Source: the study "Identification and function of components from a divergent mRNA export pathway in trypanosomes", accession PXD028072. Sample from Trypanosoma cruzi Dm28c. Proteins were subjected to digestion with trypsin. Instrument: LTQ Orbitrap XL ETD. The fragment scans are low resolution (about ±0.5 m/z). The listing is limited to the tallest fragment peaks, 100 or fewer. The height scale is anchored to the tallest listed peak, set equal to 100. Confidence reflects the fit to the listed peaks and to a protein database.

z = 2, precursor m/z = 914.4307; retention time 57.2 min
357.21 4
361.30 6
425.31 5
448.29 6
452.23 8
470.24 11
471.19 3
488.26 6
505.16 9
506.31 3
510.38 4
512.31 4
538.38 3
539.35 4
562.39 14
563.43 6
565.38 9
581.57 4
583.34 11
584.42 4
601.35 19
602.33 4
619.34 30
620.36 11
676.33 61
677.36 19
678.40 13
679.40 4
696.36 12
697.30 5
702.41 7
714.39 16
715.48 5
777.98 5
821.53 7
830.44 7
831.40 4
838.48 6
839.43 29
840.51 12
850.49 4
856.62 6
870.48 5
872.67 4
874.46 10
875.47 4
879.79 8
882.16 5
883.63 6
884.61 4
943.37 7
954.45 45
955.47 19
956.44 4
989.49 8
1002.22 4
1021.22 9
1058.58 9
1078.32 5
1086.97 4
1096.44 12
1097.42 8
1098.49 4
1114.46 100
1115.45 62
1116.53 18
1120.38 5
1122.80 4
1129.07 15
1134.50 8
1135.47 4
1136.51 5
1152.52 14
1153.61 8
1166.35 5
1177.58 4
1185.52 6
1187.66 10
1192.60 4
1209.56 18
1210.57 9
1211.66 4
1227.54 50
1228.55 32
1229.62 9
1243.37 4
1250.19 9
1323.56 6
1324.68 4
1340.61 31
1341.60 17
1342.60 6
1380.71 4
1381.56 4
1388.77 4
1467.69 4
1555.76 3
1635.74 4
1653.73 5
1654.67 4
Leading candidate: DASTLLLC[Carbamidomethyl]DYGGGGSSVR
Probability correct: 0.99
Modifications: carbamidomethylation on C8 | Theoretical neutral mass: 1826.8469 Da | Matched intensity: 69% | Bonds covered: 12 of 17 | From protein: Flagellum-adhesion glycoprotein (TCDM_03244, V5BP43) | Protein positions: 80-97 | Precursor neutral mass: 1826.847 Da | Stretches of unproven order: D1-L5, S16-V17
Peaks accounted for:
- b4-H2O, 357.21
- y3, 361.30
- y4, 448.29
- b5-H2O, 470.24
- y5, 505.16
- y5 isotope, 506.31
- y6, 562.39
- y6 isotope, 563.43
- b6-H2O, 583.34
- b6-H2O isotope, 584.42
- b6, 601.35
- y7, 619.34
- y7 isotope, 620.36
- y8, 676.33
- y8 isotope, 677.36
- b7-H2O, 696.36
- b7-H2O isotope, 697.30
- b7, 714.39
- b7 isotope, 715.48
- y9, 839.43
- y9 isotope, 840.51
- b8, 874.46
- b8 isotope, 875.47
- y10, 954.45
- y10 isotope, 955.47
- b9, 989.49
- y11-H2O, 1096.44
- y11, 1114.46
- y11 isotope, 1115.45
- b10-H2O, 1134.50
- b10-H2O isotope, 1135.47
- b10, 1152.52
- b10 isotope, 1153.61
- b11, 1209.56
- y12, 1227.54
- y12 isotope, 1228.55
- y13, 1340.61
- y13 isotope, 1341.60
- b14, 1380.71
- b14 isotope, 1381.56
- b15, 1467.69
- b17-H2O, 1635.74
- b17, 1653.73
- b17 isotope, 1654.67